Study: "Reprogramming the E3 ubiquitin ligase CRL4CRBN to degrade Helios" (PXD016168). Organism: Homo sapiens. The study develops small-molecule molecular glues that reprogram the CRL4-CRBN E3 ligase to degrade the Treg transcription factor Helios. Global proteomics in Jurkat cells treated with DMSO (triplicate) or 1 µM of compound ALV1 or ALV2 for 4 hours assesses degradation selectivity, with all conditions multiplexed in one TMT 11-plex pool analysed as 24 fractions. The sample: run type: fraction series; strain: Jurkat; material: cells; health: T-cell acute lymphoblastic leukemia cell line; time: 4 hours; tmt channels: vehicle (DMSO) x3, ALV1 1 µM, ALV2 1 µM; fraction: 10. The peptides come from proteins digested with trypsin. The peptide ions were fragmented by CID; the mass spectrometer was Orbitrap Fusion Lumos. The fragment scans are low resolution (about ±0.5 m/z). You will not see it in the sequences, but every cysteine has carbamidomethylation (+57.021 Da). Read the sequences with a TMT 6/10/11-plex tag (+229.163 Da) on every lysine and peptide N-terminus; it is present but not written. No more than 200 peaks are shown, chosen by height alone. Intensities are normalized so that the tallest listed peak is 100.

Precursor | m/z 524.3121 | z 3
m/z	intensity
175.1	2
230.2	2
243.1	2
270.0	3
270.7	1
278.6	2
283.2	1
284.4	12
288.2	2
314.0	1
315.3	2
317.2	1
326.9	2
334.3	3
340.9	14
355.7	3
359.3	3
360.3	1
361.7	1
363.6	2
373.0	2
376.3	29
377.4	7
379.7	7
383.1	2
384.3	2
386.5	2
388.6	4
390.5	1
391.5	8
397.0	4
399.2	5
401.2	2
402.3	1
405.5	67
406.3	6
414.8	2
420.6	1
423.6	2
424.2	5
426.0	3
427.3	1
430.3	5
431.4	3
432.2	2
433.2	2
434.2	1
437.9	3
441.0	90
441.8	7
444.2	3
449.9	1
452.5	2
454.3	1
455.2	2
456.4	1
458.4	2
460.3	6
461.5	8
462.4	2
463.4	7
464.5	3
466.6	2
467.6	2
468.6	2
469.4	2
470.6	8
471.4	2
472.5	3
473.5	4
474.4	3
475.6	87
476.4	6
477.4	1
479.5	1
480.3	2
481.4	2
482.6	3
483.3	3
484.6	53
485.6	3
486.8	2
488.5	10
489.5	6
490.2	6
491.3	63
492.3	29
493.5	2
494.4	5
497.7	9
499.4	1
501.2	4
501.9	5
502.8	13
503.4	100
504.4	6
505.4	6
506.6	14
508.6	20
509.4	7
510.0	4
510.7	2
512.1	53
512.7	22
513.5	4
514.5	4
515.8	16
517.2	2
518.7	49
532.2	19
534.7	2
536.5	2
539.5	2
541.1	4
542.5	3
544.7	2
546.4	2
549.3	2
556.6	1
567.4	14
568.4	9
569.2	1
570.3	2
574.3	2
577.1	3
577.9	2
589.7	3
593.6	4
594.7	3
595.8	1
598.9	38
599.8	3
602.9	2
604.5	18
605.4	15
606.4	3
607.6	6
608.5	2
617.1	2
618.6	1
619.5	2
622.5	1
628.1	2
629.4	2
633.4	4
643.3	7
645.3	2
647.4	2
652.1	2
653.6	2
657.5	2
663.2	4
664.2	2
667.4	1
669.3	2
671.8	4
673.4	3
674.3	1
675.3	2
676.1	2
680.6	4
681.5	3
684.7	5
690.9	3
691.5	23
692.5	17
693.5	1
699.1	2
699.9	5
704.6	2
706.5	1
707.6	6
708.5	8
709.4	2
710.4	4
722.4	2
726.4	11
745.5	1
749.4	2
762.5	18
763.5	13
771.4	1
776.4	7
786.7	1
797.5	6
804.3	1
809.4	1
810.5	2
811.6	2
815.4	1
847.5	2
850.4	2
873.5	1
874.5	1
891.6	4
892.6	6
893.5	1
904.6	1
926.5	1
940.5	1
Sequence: SLHLEASLDK, 0.99
Modified residues: only the fixed ones; Formula: C64[13C]8H121N15[15N]2O21; Theoretical neutral mass: 1569.9132 Da; Mass error: +0.8 ppm; Intensity explained: 40%; Bond coverage: 8 of 9; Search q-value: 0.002; Species: Homo sapiens; Neutral mass: 1569.914 Da
Assigned peaks:
ion	m/z
y1	376.3
y2	491.3
y3	604.5
y4	691.5
y5	762.5
y6	891.6
y7++	502.8
b2	430.3
b3	567.4
b3++	284.4
b4	680.6
b4++	340.9
b5++	405.5
b6++	441.0
b7++	484.6
b7-H2O++	475.6
prec-H2O+++	518.7
y1 13C	377.4